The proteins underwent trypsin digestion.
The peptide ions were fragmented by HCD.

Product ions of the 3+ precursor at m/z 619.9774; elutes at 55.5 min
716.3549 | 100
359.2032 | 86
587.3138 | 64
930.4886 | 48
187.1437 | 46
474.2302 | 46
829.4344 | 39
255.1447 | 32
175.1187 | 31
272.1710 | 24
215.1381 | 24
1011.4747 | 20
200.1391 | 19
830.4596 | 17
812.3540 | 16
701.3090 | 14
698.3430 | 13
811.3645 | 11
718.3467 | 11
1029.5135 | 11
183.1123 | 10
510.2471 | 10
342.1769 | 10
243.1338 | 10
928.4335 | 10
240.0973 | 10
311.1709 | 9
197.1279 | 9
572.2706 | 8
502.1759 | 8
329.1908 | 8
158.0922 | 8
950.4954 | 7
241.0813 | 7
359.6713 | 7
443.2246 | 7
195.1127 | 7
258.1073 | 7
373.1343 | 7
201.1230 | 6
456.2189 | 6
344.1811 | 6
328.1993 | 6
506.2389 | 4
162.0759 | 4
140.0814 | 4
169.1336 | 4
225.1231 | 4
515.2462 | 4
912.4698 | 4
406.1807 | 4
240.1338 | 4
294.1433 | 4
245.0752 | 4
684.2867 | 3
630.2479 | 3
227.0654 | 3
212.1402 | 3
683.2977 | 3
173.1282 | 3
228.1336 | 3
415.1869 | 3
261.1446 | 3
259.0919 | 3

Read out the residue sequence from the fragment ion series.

The precursor appears at m/z 619.9774 with charge 3+; its neutral mass is 1856.910 Da.

y-ion ladder, read starting at the C-terminus, from H2O plus a proton (19.018):
y1 175.1187: +156.1009 = R
y2 272.1710: +97.0523 = P
y3 359.2032: +87.0322 = S
y4 474.2302: +115.0270 = D
y5 587.3138: +113.0836 = L/I
y6 716.3549: +129.0411 = E
y7 829.4344: +113.0795 = L/I
y8 930.4886: +101.0542 = T
The whole peptide (MH+) lies 927.43 above the last y ion, matching an unresolved gap

Reading from the N-terminal end, the b series starts at a proton (1.007):
b2 200.1391: +199.1318 = a gap that could be A + K
b3 328.1993: +128.0602 = Q
b4 443.2246: +115.0253 = D
b5 572.2706: +129.0460 = E
b6 701.3090: +129.0384 = E
b8 928.4335: +227.1245 = a gap that could be A + R, or L/I + N, or Q + V

Partial sequence: (199.1318 Da)QDEE(227.1245 Da)TLELDSPR. L = Leu or Ile.

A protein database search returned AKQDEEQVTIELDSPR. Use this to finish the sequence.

199.1318: AK, 199.132 by calculation
227.1245: QV, 227.127 by calculation
Calculated mass 1856.912 Da; observed 1856.910 Da.

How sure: very strong, 99%
Fragment assignments: y1-NH3 = 158.0922, int VT-CO = 173.1282, y1 = 175.1187, b2-NH3 = 183.1123, int TI-CO = 187.1437, int TI-H2O = 197.1279, b2 = 200.1391, int VT = 201.1230, int TI = 215.1381, int IE-H2O = 225.1231, int DE-H2O = 227.0654, int QV = 228.1336, int EQ-H2O = 240.0973, int EE-H2O = 241.0813, int IE = 243.1338, int DE = 245.0752, y2-NH3 = 255.1447, int EQ = 258.1073, int EE = 259.0919, y2 = 272.1710, b3-NH3 = 311.1709, b3 = 328.1993, y3-NH3 = 342.1769, int TIE = 344.1811, y3 = 359.2032, int QDE = 373.1343, b7-H2O++ = 406.1807, b7++ = 415.1869, b4 = 443.2246, y4-H2O = 456.2189, y4 = 474.2302, int QDEE = 502.1759, b9-H2O++ = 506.2389, b9++ = 515.2462, b5 = 572.2706, y5 = 587.3138, b6-H2O = 683.2977, b6-NH3 = 684.2867, y6-H2O = 698.3430, b6 = 701.3090, y6 = 716.3549, b7-H2O = 811.3645, y7 = 829.4344, y8-H2O = 912.4698, b8 = 928.4335, y8 = 930.4886, b9-H2O = 1011.4747